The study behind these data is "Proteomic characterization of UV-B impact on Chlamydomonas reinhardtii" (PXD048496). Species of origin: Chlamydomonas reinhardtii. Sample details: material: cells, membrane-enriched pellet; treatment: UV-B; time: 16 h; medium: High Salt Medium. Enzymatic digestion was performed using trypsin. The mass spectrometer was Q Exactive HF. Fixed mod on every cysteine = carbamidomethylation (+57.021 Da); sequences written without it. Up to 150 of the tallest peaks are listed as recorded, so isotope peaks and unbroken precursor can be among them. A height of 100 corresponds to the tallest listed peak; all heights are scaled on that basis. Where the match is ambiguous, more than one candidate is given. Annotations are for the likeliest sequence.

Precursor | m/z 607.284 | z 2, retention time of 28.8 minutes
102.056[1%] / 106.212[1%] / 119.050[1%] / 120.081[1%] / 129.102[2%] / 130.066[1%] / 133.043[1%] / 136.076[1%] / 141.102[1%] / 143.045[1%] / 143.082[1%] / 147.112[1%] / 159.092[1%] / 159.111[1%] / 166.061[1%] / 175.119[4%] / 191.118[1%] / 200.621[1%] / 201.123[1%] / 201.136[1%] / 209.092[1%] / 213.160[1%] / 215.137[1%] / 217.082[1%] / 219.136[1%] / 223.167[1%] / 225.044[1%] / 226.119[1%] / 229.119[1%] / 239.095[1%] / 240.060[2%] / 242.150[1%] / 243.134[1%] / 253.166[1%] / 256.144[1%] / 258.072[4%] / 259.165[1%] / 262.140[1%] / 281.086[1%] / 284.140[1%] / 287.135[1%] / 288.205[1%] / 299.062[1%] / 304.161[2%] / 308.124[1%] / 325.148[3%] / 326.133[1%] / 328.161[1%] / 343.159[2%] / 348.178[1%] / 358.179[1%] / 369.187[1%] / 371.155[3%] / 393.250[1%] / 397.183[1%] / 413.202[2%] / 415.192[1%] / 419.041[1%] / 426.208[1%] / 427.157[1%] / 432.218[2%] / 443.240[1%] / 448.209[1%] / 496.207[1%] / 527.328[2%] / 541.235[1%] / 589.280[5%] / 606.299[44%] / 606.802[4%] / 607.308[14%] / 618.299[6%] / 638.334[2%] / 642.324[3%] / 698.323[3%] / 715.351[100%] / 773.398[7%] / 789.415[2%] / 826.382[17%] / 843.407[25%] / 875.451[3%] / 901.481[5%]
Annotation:
m/z 102.06: immonium E
m/z 143.05: b(1)
m/z 159.09: immonium W
m/z 175.12: y(1)
m/z 201.12: int. DI-CO
m/z 226.12: int. QP
m/z 229.12: int. DI
m/z 240.06: b(2)-H2O
m/z 242.15: int. IQ
m/z 256.14: int. PW-CO
m/z 258.07: b(2)
m/z 284.14: int. PW
m/z 287.14: y(2)-NH3
m/z 304.16: y(2)
m/z 343.16: a(3)
m/z 358.18: y(5)^2
m/z 371.16: b(3)
m/z 413.20: y(6)-H2O^2
m/z 415.19: y(3)-NH3
m/z 432.22: y(3)
m/z 618.30: y(4)
m/z 698.32: y(5)-NH3
m/z 715.35: y(5)
m/z 826.38: y(6)-NH3
m/z 843.41: y(6)
Leading candidate: (fo)-NDIQPWQER (probable)
Mods: formylation on the N-terminus
Bond coverage: 8 of 8
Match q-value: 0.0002
Protein match: Photosystem II CP43 reaction center protein (psbC, P10898)
Protein positions: 370-378
Species: Chlamydomonas reinhardtii
Residues whose order the peaks leave open: none